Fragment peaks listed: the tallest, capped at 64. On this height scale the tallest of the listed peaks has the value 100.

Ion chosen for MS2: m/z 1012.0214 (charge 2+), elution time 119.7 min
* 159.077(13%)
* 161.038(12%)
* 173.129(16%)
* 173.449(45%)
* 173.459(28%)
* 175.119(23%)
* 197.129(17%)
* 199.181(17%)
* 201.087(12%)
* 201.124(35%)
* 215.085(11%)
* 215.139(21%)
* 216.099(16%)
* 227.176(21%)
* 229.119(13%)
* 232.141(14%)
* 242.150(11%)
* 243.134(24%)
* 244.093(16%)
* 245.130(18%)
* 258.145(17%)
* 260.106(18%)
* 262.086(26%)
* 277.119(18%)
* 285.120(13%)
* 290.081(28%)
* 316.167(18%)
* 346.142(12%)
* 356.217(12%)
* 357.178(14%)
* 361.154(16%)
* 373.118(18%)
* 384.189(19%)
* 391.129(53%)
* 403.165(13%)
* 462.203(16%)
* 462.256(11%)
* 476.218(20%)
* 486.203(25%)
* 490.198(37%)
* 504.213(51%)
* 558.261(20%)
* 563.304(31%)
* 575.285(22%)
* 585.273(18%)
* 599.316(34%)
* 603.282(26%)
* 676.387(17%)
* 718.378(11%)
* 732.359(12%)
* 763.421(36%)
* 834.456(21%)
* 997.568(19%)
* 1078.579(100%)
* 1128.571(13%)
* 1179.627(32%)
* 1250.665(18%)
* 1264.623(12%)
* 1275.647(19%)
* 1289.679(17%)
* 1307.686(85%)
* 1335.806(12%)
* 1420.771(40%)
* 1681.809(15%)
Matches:
1) VTGCEIIGATPFASLTDSLK	0.99
Mods: none
Precursor error: -3.0 ppm
Share of listed intensity explained: 53%
Bond coverage: 14 of 19
Protein match: glutamate formimidoyltransferase (ftcD, D5RBK0)
Position in protein: 259-278
Taxon: Fusobacterium nucleatum
Stretches of unproven order: V1-T2, P11-F12, D17-K20
Annotation: 1078.579 = y10 | 1307.686 = y13 | 391.129 = internal TGCE | 1420.771 = y14 | 490.198 = b5 | 763.421 = y7 | 201.124 = b2 | 1179.627 = y11 | 563.304 = y5 | 290.081 = internal GCE | 603.282 = b6 | 262.086 = internal TGC | 575.285 = a6 | 834.456 = y8 | 1250.665 = y12 | 316.167 = internal PFA | 585.273 = b6-H2O | 1289.679 = y13-H2O | 258.145 = b3 | 676.387 = y6 | 462.203 = a5 | 173.129 = a2 | 361.154 = b4 | 403.165 = internal GCEI | 346.142 = internal CEI | 356.217 = internal EII | 242.150 = internal IGA | 462.256 = y4

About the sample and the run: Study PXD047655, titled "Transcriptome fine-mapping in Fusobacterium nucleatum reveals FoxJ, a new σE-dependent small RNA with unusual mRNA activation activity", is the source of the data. Source species: Fusobacterium nucleatum subsp. nucleatum ATCC 23726. Conditions of this sample: strain: ATCC 23726; material: cells; genome: NZ_CP028109.1. Proteolysis: trypsin. Measured on Orbitrap Fusion (HCD).